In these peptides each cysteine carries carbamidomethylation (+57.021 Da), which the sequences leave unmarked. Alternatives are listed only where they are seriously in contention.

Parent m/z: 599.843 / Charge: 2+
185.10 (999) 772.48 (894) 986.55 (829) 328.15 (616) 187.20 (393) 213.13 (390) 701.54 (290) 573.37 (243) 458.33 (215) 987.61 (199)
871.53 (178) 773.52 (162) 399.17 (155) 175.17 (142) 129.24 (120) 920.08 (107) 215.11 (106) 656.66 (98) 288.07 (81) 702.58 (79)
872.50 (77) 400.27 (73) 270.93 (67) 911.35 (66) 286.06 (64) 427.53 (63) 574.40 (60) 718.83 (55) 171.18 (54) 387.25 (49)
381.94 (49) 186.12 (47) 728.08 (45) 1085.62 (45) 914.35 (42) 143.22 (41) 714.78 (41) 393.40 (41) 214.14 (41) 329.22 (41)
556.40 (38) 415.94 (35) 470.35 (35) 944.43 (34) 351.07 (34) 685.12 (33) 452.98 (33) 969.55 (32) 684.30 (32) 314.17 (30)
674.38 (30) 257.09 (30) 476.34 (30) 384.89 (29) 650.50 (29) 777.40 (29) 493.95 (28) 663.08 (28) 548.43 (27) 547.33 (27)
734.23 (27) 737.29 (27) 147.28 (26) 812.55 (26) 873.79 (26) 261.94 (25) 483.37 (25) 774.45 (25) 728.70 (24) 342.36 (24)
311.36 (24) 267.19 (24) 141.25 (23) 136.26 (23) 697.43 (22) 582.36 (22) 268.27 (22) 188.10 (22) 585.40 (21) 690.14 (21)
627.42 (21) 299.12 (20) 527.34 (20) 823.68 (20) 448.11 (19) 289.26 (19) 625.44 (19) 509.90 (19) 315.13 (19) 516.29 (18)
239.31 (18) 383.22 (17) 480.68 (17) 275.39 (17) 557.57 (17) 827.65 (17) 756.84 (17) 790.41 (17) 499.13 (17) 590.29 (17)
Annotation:
mz,ion
185.10,a(2)
772.48,y(7)
986.55,y(9)
328.15,b(3)
213.13,b(2)
701.54,y(6)
573.37,y(5)
458.33,y(4)
987.61,y(9) 13C
871.53,y(8)
773.52,y(7) 13C
399.17,a(4)
175.17,y(1)
288.07,y(2)
702.58,y(6) 13C
872.50,y(8) 13C
574.40,y(5) 13C
387.25,y(3)
1085.62,y(10)
556.40,y(5)-NH3
470.35,a(5)
969.55,y(9)-NH3
812.55,b(8)
557.57,y(5)-NH3 13C
Peptide: LVDVAQDAVIR, 0.99
Modifications: none
From protein: DNA-directed RNA polymerase subunit beta' (rpoC, A9W8N9)
Precursor neutral mass: 1197.671 Da

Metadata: Source species: Methylorubrum extorquens PA1. Proteolytic enzyme: trypsin. Fragmentation: HCD; instrument: Orbitrap Fusion. Fragments were measured at unit resolution, so match them within 0.5 m/z.